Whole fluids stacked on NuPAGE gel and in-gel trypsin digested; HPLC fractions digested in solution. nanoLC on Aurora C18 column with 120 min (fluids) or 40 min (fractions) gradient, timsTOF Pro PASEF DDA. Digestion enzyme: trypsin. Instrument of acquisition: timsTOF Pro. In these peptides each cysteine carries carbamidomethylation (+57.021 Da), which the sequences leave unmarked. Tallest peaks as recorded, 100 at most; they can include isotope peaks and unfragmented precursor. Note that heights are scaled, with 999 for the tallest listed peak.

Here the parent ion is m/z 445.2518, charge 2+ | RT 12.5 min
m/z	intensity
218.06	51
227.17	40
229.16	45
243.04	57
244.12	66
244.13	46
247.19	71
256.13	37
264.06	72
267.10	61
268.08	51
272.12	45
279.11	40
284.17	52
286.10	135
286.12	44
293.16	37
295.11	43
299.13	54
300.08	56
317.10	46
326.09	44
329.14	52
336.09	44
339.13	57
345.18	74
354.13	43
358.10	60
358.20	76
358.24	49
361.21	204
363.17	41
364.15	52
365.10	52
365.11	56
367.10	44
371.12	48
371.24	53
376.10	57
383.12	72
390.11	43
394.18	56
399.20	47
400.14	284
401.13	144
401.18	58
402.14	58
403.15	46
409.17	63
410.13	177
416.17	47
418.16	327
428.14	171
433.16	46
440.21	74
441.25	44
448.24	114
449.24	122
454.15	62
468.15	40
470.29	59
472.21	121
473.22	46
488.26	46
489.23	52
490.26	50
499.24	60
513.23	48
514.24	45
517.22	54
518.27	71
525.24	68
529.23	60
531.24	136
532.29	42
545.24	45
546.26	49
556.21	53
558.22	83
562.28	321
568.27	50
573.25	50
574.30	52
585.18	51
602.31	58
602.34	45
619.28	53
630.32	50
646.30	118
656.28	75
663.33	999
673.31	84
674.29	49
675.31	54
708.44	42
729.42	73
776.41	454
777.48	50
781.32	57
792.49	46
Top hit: ILTNSDVK (high)
Calculated monoisotopic mass: 888.4916 Da; Error: -2.9 ppm; Share of listed intensity explained: 32%; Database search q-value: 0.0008; Order not shown by the fragments: D6-K8
Peak annotations: 227.17 b2+, 229.16 y2-NH3+, 361.21 y3+, 416.17 internal NSDV, 418.16 internal TNSD, 448.24 y4+, 545.24 y5-NH3+, 562.28 y5+, 646.30 y6-NH3+, 663.33 y6+, 776.41 y7+